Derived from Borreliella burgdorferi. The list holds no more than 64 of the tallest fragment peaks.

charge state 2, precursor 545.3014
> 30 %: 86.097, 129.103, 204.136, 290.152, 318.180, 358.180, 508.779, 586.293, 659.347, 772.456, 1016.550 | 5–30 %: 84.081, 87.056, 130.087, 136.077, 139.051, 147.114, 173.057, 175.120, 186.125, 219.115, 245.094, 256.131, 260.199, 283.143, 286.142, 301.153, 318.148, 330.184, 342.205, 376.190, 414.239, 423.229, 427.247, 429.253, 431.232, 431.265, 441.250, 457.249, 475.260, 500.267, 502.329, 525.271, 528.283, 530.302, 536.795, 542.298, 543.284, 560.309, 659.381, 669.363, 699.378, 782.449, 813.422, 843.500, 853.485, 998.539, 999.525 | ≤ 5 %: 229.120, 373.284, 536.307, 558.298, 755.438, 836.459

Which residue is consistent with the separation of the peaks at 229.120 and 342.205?
The match is leucine or isoleucine (L/I): gap 113.085, residue mass 113.084.

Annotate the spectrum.
147.114 is y1 +K | 204.136 is y2 +G | 318.180 is y3 +N | 431.265 is y4 +I | 229.120 is b2 +LD | 342.205 is b3 +L | 659.347 is b6 +M[+15.9949]GL | 129.103 is y1-H2O | 130.087 is y1-NH3 | 186.125 is y2-H2O | 301.153 is y3-NH3 | 414.239 is y4-NH3 | 536.795 is precursor-NH3^2 | 318.148 is internal LM[+15.9949]G | 431.232 is internal LM[+15.9949]GL | 84.081 is Imm-K-NH3 | 86.097 is Imm-L/I | 87.056 is Imm-N

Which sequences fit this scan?
LDLM[+15.9949]GLINGK
Confidence: very high, 99%

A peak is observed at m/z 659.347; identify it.
m/z 659.347 is labelled b6, which refers to the first 6 residues (LDLMGL), charge 1+.